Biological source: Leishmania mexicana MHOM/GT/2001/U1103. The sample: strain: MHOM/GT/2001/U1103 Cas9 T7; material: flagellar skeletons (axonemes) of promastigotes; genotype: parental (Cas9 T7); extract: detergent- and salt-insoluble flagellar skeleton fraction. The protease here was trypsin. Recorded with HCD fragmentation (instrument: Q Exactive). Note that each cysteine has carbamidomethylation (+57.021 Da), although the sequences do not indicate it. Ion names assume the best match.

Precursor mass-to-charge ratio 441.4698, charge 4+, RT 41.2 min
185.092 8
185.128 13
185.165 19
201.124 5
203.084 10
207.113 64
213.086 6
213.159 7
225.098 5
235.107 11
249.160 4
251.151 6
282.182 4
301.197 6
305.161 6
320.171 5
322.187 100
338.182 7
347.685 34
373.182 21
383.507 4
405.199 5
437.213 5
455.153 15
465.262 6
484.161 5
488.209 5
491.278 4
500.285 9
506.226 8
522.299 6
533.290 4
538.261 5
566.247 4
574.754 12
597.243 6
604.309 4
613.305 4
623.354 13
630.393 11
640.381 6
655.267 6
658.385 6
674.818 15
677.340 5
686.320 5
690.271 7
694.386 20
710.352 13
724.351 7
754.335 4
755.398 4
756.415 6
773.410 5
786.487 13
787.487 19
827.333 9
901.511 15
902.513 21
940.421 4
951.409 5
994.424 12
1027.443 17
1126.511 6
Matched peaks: y2 at 322.187; y3 at 437.213; y5^2 at 347.685; y6^2 at 405.199; y8^2 at 506.226; y9^2 at 574.754; y9^3 at 383.507; y11^2 at 674.818; y12^2 at 724.351; b2 at 203.084; y2-17 at 305.161; y5-17 at 677.340; y8-17 at 994.424; y9-17^2 at 566.247; int. SLH-18 at 320.171; int. SLH at 338.182; int. DTR at 373.182; int. HSDD at 455.153; int. DDTR at 488.209
First choice: MALVSLHSDDTRDFR
Chance of being right: 99%
Modified residues: none
Chemical formula: C74H119N23O25S
Precursor error: +1.9 ppm
Explained intensity: 40%
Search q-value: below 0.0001
From protein: Paraflagellar rod protein (LMXM_07_0310, E9AL41)
Location: 374-388
Organism: Leishmania mexicana
Observed mass: 1761.850 Da
Residues whose order the peaks leave open: M1-A2, S5-L6, S8-D9, T11-R12, F14-R15